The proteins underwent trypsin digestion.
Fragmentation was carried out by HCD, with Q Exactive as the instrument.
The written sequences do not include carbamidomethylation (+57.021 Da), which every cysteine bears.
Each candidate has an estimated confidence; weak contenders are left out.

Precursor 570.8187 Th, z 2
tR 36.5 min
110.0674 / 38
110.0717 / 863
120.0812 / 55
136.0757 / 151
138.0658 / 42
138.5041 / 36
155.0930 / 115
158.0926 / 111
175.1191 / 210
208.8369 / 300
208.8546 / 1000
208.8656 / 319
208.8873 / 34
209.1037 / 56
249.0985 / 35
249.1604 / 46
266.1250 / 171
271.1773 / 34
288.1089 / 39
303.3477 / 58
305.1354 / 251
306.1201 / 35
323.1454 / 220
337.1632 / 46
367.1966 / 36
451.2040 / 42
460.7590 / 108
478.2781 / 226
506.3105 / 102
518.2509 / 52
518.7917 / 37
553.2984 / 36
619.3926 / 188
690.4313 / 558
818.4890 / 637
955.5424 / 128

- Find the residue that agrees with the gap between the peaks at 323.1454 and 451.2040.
  Subtraction gives 128.0586, which matches the residue mass of glutamine (Q) (128.0586).

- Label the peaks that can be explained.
  175.12: y1, 506.31: y4, 619.39: y5, 690.43: y6, 818.49: y7, 955.54: y8, 478.28: y8^2, 323.15: b3, 451.20: b4, 271.18: y2-NH3, 305.14: b3-H2O, 306.12: b3-NH3, 158.09: a2, 209.10: internal AH, 266.13: internal HQ, 337.16: internal AHQ, 110.07: imm H, 120.08: imm F

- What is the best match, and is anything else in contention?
  NAHQALAFLR
Estimated probability: 99%

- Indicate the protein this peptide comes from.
  VWFA domain-containing protein (A0A1I8J3N9), residues 43 to 52 (other genes whose proteins hold it: 8).

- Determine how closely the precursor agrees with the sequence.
  Expected m/z 570.8173; deviation +2.5 ppm.